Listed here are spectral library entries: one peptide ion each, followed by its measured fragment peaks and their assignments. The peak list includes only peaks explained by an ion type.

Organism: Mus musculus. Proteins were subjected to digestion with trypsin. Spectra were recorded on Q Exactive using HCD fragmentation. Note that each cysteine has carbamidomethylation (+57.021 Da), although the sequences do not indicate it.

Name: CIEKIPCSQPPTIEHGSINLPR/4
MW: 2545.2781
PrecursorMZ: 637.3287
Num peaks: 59
101.071 9 imm(Q)
102.055 3 imm(E)
110.072 10 imm(H)
133.043 11 a1
171.113 1 PT-CO internal
175.119 3 y1
181.097 3 PT-H2O internal
199.108 3 PT internal
216.098 4 SQ internal
230.096 5 PC-CO internal
240.134 14 EK-H2O internal
246.127 64 a2
255.145 3 y2-NH3
258.090 10 PC internal
258.144 6 EK internal
272.172 5 y2
274.122 13 b2
296.162 2 PPT internal
345.122 3 PCS internal
353.218 3 IEK-H2O internal
371.231 12 IEK internal
403.164 10 b3
447.250 8 y8²⁺
451.215 2 b7²⁺
473.182 10 PCSQ internal
477.597 19 y13³⁺
494.735 2 b8²⁺
499.296 5 y4
503.252 6 y9-NH3²⁺
511.771 2 y9²⁺
531.260 5 b4
538.286 5 PPTIE internal
612.380 2 y5
618.838 5 y11²⁺
626.328 5 b5-H2O
627.317 5 b5-NH3
632.821 2 parent-H2O⁴⁺
633.071 3 parent-NH3⁴⁺
634.986 5 y17³⁺
635.320 10 y17³⁺ M+1
644.342 17 b5
658.357 3 y12-H2O²⁺
667.364 24 y12²⁺
667.865 26 y12²⁺ M+1
699.410 4 y6
706.879 4 y13-H2O²⁺
715.891 100 y13²⁺
756.435 16 y7
771.411 7 y14-NH3²⁺
823.430 2 y15²⁺
893.500 12 y8
901.429 2 b7
903.443 2 y16²⁺
943.460 4 y17-NH3²⁺
951.972 9 y17²⁺
988.454 4 b8
1022.537 7 y9
1116.501 1 b9
1333.701 2 y12
Match probability: 99%

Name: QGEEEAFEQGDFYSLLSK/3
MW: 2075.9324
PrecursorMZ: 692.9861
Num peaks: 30
101.071 13 a1
102.055 35 imm(E)
120.081 100 imm(F)
129.102 7 y1-H2O
130.086 3 y1-NH3
136.075 30 imm(Y)
147.112 12 y1
216.133 4 y2-H2O
234.145 19 y2
240.098 6 EQ-H2O internal
258.108 6 EQ internal
259.093 5 EE internal
277.118 11 FE internal
298.103 6 b3-NH3
330.129 5 EEA internal
347.229 7 y3
426.163 5 b4-H2O
444.173 5 b4
547.345 18 y5
555.200 5 b5-H2O
570.288 6 y10-H2O²⁺
626.237 7 b6-H2O
644.263 23 b6
710.402 18 y6
773.300 5 b7-H2O
857.473 17 y7
972.492 6 y8
1029.523 24 y9
1140.538 5 y10-NH3
1157.569 5 y10
Match probability: 98%